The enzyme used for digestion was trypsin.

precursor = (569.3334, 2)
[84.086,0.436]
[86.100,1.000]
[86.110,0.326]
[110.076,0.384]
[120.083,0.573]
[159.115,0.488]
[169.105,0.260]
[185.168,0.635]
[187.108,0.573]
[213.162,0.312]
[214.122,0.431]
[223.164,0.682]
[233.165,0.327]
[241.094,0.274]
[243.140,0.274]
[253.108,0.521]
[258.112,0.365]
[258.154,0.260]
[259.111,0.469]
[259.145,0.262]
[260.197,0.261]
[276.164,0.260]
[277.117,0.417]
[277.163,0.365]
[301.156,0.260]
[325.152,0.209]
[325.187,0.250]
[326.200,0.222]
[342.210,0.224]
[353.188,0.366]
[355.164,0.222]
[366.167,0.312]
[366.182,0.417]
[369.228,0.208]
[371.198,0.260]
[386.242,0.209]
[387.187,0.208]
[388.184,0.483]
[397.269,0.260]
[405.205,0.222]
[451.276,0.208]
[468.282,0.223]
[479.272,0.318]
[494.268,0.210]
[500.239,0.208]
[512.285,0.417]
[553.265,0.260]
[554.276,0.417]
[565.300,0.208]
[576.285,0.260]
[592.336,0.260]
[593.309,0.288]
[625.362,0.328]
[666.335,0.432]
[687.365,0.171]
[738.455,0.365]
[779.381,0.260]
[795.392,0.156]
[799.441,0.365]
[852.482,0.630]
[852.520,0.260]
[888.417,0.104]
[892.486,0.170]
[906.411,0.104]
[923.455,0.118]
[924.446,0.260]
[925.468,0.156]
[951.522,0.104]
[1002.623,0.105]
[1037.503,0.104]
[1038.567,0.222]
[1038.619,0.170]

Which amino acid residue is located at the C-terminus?
K, that is, lysine.

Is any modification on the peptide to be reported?
No modifications to list.

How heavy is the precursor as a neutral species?
That works out to 1136.652 Da: (m/z − 1.00728) × 2.

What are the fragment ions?
260.197 (y2+), 397.269 (y3+), 512.285 (y4+), 625.362 (y5+), 738.455 (y6+), 852.482 (y7+), 1038.619 (y9+), 187.108 (b2+), 494.268 (y4-H2O+), 159.115 (a2+)

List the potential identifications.
VSVNILDHIK - firm